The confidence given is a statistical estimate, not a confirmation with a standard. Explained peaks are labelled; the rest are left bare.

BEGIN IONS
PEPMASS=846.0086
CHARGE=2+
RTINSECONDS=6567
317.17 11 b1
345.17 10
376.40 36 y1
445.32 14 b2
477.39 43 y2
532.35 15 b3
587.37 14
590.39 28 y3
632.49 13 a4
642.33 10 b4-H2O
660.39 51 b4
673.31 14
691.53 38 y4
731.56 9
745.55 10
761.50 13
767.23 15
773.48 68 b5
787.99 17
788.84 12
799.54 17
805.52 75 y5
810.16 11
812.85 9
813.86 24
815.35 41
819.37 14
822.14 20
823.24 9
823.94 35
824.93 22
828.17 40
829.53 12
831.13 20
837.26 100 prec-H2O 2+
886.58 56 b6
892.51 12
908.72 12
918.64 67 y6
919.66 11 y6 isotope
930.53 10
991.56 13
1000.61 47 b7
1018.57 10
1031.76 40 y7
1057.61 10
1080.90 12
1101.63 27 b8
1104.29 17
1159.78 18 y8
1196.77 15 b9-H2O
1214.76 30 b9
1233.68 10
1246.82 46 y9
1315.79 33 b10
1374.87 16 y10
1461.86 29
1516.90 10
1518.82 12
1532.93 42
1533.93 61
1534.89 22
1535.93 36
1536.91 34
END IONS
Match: [+229.1629]-SQSQLLNTLTK[+229.1629] (prob. 99%)
Modified residues: a TMT 6/10/11-plex tag on the N-terminus and a TMT 6/10/11-plex tag on K11 | Chemical formula: C68[13C]8H133N17[15N]2O23 | Mass error: -0.3 ppm | Taxon: Homo sapiens | Measured neutral mass: 1690.003 Da | Order not fixed by the main ion series: none

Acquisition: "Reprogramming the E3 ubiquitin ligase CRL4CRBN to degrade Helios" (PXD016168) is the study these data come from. Taxonomy: Homo sapiens. Conditions of this sample: run type: fraction series; strain: Jurkat; material: cells; health: T-cell acute lymphoblastic leukemia cell line; time: 4 hours; tmt channels: vehicle (DMSO) x3, ALV1 1 µM, ALV2 1 µM; fraction: 22. Proteins were cut into peptides with trypsin. The instrument in this experiment was Orbitrap Fusion Lumos; ions were fragmented by CID. Fragment m/z values are accurate only to about 0.5.